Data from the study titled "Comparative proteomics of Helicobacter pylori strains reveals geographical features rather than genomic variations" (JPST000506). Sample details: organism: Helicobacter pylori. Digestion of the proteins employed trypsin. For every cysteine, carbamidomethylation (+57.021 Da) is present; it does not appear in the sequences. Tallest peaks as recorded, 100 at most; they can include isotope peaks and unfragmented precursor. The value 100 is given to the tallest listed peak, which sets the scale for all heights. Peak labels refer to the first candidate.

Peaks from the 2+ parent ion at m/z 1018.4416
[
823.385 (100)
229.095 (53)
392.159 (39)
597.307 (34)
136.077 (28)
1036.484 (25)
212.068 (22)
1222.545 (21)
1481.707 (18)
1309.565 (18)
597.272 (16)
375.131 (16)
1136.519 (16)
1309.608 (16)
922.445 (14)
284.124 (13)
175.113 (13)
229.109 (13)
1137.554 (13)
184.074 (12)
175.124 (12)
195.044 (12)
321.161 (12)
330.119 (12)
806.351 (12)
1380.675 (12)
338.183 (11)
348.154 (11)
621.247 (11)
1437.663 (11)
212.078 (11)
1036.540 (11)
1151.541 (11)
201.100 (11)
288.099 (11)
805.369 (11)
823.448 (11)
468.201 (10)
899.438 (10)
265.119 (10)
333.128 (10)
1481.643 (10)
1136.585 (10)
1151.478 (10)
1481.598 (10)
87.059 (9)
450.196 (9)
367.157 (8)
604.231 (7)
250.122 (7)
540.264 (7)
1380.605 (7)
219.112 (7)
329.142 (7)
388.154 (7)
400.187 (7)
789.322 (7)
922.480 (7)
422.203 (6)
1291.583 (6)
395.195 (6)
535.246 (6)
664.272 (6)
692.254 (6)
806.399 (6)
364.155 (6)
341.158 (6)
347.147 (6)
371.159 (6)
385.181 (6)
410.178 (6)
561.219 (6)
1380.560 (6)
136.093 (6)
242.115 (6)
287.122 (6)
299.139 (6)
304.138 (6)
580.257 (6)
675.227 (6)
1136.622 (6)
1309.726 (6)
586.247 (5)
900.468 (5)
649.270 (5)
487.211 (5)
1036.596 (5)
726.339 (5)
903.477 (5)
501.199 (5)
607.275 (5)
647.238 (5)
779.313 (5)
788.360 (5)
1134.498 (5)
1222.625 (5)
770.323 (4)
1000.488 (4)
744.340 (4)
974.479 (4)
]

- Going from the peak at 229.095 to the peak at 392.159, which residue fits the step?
  Peak-to-peak difference 163.064; matches tyrosine (Y), residue mass 163.063.

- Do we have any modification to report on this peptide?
  Negative.

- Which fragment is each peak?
  y2 +YR at 338.183, y5 +GTT at 597.307, y6 +E at 726.339, y7 +P at 823.385, y8 +V at 922.480, y10 +DN at 1151.541, y11 +A at 1222.545, y12 +S at 1309.608, y14 +TA at 1481.707, b2 +NN at 229.095, b3 +Y at 392.159, y2-NH3 at 321.161, y3-NH3 at 422.203, y7-H2O at 805.369, y10-NH3 at 1134.498, y12-H2O at 1291.583, b2-NH3 at 212.068, b3-NH3 at 375.131, a2 at 201.100, a3 at 364.155, int PEG at 284.124, int ADNV at 400.187, immonium Y at 136.077

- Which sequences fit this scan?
  NNYYTASADNVPEGTTYR - high

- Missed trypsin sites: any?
  Count: 0.